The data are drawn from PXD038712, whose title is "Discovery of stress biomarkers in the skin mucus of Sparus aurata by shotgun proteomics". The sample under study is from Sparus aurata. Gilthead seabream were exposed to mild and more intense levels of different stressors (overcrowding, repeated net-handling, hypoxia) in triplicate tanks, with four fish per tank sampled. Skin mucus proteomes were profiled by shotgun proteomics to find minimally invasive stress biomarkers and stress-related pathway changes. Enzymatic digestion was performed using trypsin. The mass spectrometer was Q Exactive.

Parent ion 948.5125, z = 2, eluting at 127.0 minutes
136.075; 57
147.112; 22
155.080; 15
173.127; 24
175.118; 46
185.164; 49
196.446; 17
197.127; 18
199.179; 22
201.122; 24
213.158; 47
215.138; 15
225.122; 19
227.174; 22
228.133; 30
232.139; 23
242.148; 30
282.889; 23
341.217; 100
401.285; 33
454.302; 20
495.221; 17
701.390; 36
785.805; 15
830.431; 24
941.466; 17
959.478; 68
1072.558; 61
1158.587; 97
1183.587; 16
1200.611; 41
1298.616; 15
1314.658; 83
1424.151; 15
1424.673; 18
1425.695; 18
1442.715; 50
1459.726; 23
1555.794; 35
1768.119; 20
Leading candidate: IVQLQNQLEEANDLLR - confident
Molecular formula: C81H138N24O28
Monoisotopic mass: 1895.0112 Da
Precursor mass error: -0.4 ppm
Bonds covered: 11 of 15
Protein match: Rho-associated protein kinase (ROCK1, A0A671XTD3)
Order not fixed by the main ion series: I1-V2, A11-D13
Assigned peaks: y1 +R 175.12, y3 +LL 401.29, y6 +AND 701.39, y7 +E 830.43, y8 +E 959.48, y9 +L 1072.56, y10 +Q 1200.61, y11 +N 1314.66, y12 +Q 1442.72, y13 +L 1555.79, b2 +IV 213.16, b3 +Q 341.22, b4 +L 454.30, y8-18 941.47, y10-17 1183.59, y12-17 1425.70, a2 185.16, int(LL-28) 199.18, int(LL) 227.17, int(VQ) 228.13, int(QL) 242.15